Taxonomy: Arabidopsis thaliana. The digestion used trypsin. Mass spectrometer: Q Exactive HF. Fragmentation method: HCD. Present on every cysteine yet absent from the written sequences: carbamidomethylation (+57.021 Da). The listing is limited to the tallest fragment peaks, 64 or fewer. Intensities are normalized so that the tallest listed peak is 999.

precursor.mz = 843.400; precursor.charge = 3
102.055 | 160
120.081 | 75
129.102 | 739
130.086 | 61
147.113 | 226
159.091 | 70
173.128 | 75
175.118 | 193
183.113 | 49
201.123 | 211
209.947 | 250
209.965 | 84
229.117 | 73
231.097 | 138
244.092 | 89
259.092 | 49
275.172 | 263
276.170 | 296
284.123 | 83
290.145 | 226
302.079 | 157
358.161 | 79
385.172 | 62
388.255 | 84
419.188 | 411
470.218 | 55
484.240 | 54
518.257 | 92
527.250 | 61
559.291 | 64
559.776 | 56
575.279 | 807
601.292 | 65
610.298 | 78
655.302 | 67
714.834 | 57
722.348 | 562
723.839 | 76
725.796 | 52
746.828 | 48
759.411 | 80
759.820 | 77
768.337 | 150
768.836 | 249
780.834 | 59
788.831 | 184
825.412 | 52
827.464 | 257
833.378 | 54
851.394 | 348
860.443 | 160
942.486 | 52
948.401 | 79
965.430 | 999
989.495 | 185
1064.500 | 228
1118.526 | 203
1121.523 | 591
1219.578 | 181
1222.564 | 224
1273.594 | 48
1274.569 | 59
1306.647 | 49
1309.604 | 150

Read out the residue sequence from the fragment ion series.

Given a precursor m/z of 843.400 and a charge of 3+, the neutral mass equals 2527.178 Da.

y series, C-terminal end first, starting from the mass of water plus a proton (19.018):
y1 175.118: +156.100 = R
y2 290.145: +115.027 = D
y3 419.188: +129.043 = E
y4 518.257: +99.069 = V
y5 575.279: +57.022 = G
y6 722.348: +147.069 = F
y7 851.394: +129.046 = E
y8 965.430: +114.036 = N
y9 1064.500: +99.070 = V
y10 1121.523: +57.023 = G
y11 1222.564: +101.041 = T
y12 1309.604: +87.040 = S
Interval from the last y ion to the full peptide (MH+): 1218.58 = a gap (residues unknown)

The b ions, taken from the N-terminus, build up from a proton (1.007):
b2 276.170: +275.163 = maybe F + K; order not shown
b? 559.291: +283.121 = maybe P + W; order not shown
b? 759.411: +200.120 = maybe L/I + S, or T + V; order not shown
b? 860.443: +101.032 = T
b? 989.495: +129.052 = E
b? 1118.526: +129.031 = E
b? 1219.578: +101.052 = T

So far the sequence reads {275.163}{283.121}{200.120}TEETSTGVNEFGVEDR, with masses in place of the unread parts.

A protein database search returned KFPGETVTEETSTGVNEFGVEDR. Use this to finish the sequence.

275.163: KF, 275.163 by calculation
283.121: PGE, 283.117 by calculation
200.120: TV, 200.116 by calculation
Whole peptide: calculated 2527.171 Da, measured 2527.178.

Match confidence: 0.99
Peak assignments:
Imm-E	102.055
Imm-F	120.081
internal TV-28	173.128
y(1)	175.118
internal TV-18	183.113
internal TV	201.123
internal VE	229.117
internal ET	231.097
internal NE	244.092
internal EE	259.092
b(2)	276.170
internal PGE	284.123
y(2)	290.145
internal PGET	385.172
y(3)	419.188
internal PGETV	484.240
y(4)	518.257
b(5)	559.291
b(10)^2	559.776
y(5)	575.279
b(11)-18^2	601.292
b(11)^2	610.298
y(12)^2	655.302
y(6)	722.348
b(14)-18^2	723.839
b(7)	759.411
y(7)-18	833.378
y(7)	851.394
b(8)	860.443
y(8)-17	948.401
y(8)	965.430
b(9)	989.495
y(9)	1064.500
b(10)	1118.526
y(10)	1121.523
b(11)	1219.578
y(11)	1222.564
y(12)	1309.604